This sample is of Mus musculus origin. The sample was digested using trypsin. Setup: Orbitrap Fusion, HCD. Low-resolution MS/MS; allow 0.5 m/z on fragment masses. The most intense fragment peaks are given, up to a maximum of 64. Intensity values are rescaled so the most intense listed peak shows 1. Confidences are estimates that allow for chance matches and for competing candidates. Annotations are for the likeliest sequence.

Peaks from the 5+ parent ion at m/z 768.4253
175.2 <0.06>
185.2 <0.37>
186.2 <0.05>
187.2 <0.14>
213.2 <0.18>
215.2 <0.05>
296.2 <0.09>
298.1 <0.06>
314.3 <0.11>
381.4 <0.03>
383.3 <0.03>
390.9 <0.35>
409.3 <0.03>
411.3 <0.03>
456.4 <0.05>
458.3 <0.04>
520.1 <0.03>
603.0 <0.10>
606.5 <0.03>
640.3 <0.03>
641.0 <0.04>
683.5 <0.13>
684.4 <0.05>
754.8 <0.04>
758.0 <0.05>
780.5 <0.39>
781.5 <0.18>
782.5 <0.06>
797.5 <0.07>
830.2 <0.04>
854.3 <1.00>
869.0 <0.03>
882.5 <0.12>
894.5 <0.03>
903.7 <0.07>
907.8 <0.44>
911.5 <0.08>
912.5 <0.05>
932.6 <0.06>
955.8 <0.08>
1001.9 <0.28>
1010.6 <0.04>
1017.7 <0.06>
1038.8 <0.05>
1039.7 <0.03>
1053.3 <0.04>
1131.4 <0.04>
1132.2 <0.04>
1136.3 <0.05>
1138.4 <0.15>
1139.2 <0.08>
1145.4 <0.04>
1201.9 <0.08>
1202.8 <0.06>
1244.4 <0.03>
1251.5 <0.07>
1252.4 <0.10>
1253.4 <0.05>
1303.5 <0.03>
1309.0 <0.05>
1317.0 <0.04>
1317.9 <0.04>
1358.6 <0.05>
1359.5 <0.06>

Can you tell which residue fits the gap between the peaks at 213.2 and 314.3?
The residue matching the gap of 101.1 is threonine (T), residue mass 101.0.

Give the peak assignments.
175.2 is y1 +R | 458.3 is y4 +PAD | 683.5 is y6 +PK | 780.5 is y7 +P | 390.9 is y7(2+) | 911.5 is y8 +M | 456.4 is y8(2+) | 1010.6 is y9 +V | 854.3 is y15(2+) | 1131.4 is y20(2+) | 1252.4 is y22(2+) +EI | 1359.5 is y24(2+) +LT | 1138.4 is y30(3+) | 213.2 is b2 +LV | 314.3 is b3 +T | 296.2 is b3-H2O | 409.3 is b4-H2O | 185.2 is a2 | 684.4 is y6+i | 781.5 is y7+i | 912.5 is y8+i

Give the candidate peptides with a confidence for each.
LVTLPEAIHFLTEIQVLDVRENPSLVMPPKPADR
Estimated probability: 99%

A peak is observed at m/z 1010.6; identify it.
m/z 1010.6 is identified as y9, representing the last 9 residues (VMPPKPADR), charge 1+.

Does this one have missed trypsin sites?
Yes, 1: after R20.

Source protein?
Protein flightless-1 homolog (Flii, Q9JJ28), residues 352 to 385.

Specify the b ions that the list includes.
b2 and b3.